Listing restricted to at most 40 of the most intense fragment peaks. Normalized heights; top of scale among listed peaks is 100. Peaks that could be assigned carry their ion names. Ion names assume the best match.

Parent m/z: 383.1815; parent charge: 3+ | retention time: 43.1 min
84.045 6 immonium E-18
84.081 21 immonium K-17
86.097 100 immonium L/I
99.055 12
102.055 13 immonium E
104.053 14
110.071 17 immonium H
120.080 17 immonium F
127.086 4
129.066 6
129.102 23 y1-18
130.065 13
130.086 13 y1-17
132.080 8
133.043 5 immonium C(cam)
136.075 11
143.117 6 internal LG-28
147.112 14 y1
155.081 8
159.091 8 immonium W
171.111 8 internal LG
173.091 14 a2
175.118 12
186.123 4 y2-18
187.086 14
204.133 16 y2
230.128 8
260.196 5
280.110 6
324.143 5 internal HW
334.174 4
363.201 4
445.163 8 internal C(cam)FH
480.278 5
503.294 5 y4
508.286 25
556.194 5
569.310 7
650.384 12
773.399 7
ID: AEC(cam)FHWLGK (confidence 0.90)
Elemental formula: C53H74N14O13S
Calculated monoisotopic mass: 1146.5280 Da
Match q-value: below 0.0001
Protein: Polymerase nucleotidyl transferase domain-containing protein (NITMOv2_1696, A0A0K2GAX1)
Location: 163-171
Protein's organism: Nitrospira moscoviensis
Stretches of unproven order: A1-H5, W6-L7

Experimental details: Sample origin: Nitrospira moscoviensis. The sample: run type: fraction series; strain: M-1; genome: NZ_CP011801.1; material: cells; medium: NOB mineral salts medium with nitrite; setting: membrane bioreactor, steady state; extract: soluble protein fraction, high pH reversed-phase fractionated; fraction: high pH fraction 8. Protease: trypsin. Measurements were performed with Q Exactive as the instrument.